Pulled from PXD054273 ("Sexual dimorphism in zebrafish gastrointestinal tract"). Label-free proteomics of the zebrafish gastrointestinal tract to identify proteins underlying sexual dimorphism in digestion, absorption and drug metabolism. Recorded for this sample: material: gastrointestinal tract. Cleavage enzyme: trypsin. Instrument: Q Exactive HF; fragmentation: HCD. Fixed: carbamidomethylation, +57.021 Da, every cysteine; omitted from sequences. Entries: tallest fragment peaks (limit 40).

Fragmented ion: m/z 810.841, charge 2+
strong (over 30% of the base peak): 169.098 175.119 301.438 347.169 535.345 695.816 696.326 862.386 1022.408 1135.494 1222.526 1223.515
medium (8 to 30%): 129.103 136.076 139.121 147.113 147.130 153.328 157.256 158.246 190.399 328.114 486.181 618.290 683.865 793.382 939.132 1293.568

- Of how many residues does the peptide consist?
  14 residues long.

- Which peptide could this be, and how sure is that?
  DDPASLCQQCVGDR (confidence 99%)

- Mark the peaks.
  - int(PA), 169.098
- y_1, 175.119
- b_3, 328.114
- y_3, 347.169
- b_5, 486.181
- y_12^2+, 695.816
- y_7, 862.386
- y_8, 1022.408
- y_9, 1135.494
- y_10, 1222.526
- y_11, 1293.568